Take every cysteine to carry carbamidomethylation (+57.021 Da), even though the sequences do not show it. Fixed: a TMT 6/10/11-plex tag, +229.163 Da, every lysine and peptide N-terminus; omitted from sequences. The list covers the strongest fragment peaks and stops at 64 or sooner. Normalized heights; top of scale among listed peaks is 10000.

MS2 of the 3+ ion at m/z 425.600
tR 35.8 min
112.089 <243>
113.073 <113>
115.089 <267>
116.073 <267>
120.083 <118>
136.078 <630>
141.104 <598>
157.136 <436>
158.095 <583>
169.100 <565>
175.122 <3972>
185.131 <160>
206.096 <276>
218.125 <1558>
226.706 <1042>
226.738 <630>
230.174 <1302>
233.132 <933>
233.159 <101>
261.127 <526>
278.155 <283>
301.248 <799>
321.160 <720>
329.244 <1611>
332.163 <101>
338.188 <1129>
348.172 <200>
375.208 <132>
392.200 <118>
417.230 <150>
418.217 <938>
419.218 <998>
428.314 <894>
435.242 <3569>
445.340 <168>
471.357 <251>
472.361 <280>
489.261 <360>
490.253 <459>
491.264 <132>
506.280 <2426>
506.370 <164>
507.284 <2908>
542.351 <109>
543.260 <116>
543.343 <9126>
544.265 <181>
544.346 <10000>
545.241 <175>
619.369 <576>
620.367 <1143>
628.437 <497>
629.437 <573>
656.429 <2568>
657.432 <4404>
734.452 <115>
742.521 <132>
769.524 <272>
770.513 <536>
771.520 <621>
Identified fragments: b3 = 543.343, y1 = 175.122, y3 = 435.242, b4 = 656.429, y4 = 506.280, b1 = 329.244, y3^2 = 218.125, cleaved tag = 230.174, y2 = 338.188, y3-17 = 418.217, PY-28 internal = 233.132, b2 = 428.314, a1 = 301.248, y2-17 = 321.160, imm. Y = 136.078, AP-28 internal = 141.104, y1-17 = 158.095, y5 = 619.369, AP internal = 169.100, PY internal = 261.127, a4 = 628.437, LA-28 internal = 157.136, imm. R-17 = 112.089, LA internal = 185.131, y3-18 = 417.230, APY internal = 332.163
Assignment: VVDLLAPYR
Reliability: almost certain, 99%
Chemical formula: C57[13C]4H100N13[15N]O15
Monoisotopic mass: 1273.7597 Da
Intensity explained: 57%
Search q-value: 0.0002
Protein: ATP synthase subunit beta, chloroplastic (atpB, P19366)
Species: Arabidopsis thaliana
Stretches of unproven order: none

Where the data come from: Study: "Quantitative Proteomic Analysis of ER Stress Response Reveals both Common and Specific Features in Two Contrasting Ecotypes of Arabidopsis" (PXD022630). Organism(s): Arabidopsis thaliana. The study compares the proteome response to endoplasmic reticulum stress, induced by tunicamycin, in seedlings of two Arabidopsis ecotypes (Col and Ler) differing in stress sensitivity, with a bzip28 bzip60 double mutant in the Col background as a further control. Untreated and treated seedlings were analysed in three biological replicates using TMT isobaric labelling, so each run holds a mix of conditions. Whole 9-day-old seedlings treated 12 h with 5 µg/mL tunicamycin or untreated; urea lysis, TCA precipitation, trypsin digestion, TMT labelling, high-pH reverse-phase fractionation, nanoLC-MS/MS on Q Exactive Plus. Digestion protease: trypsin. Fragmentation used: HCD.